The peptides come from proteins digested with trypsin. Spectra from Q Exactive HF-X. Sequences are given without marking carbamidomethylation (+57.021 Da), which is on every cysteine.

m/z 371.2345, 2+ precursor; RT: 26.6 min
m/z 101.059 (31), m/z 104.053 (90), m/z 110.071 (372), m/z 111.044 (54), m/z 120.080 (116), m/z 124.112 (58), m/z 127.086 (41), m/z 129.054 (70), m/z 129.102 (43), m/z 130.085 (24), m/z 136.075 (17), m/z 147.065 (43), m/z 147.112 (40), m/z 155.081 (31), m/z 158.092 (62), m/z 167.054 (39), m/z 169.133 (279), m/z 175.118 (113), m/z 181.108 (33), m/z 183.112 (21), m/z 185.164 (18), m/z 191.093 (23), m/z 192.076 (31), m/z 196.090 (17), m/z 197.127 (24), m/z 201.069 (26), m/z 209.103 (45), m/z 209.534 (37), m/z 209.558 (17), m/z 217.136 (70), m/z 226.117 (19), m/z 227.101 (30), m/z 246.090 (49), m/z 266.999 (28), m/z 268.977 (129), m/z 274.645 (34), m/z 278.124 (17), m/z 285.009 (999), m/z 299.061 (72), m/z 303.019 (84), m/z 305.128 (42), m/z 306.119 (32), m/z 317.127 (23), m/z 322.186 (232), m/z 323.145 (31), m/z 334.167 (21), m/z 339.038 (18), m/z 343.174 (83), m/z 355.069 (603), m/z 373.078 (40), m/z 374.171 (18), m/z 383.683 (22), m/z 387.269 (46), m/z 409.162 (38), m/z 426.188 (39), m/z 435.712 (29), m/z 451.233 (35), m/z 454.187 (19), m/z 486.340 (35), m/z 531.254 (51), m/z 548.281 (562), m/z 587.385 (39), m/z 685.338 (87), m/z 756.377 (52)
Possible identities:
* GPTVLVR - 0.90
Molecular formula: C33H60N10O9; Calculated monoisotopic mass: 740.4545 Da; Precursor mass error: -0.0 ppm; Intensity explained: 7%; Backbone bonds with an ion: 4 of 6; Observed mass: 740.454 Da; Order not shown by the fragments: G1-P2, L5-V6
Interpreted peaks:
175.118  y1
387.269  y3
486.340  y4
587.385  y5
155.081  b2
158.092  y1-NH3
127.086  a2